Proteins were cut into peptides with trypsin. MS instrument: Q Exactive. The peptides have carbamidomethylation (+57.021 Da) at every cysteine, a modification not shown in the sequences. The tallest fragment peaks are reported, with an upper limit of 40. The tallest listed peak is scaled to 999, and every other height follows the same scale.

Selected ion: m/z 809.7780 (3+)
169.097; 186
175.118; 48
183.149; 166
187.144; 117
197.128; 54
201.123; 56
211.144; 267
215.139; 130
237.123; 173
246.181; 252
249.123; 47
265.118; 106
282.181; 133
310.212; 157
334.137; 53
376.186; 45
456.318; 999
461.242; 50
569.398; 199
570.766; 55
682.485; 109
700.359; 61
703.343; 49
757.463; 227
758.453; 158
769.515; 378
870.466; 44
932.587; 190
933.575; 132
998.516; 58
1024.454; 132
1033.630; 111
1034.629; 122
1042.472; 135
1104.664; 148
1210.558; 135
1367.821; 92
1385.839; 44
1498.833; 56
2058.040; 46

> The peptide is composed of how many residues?
The peptide is 22 residues long.

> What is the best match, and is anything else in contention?
ITYTFTDEAPALATYSLLPIVK, probability 90%

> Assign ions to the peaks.
169.097 = int AP, 183.149 = int LP-CO, 187.144 = a2, 197.128 = b2-H2O, 201.123 = int SL, 211.144 = int LP, 215.139 = b2, 237.123 = int TY-CO, 246.181 = y2, 249.123 = int TF, 265.118 = int TY, 282.181 = int PAL, 310.212 = int PIV, 456.318 = y4, 461.242 = b4-H2O, 569.398 = y5, 682.485 = y6, 769.515 = y7, 932.587 = y8, 1024.454 = b9-H2O, 1033.630 = y9, 1034.629 = y9 isotope, 1042.472 = b9, 1104.664 = y10, 1210.558 = b11, 1367.821 = y13-H2O, 1385.839 = y13

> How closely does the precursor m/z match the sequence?
m/z (calc) = 809.7734; error = +5.6 ppm.

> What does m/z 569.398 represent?
m/z 569.398 = y5; the last 5 residues (LPIVK), charge 1+.

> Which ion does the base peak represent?
m/z 456.318 is y4: the last 4 residues (PIVK), charge 1+.

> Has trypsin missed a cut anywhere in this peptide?
None.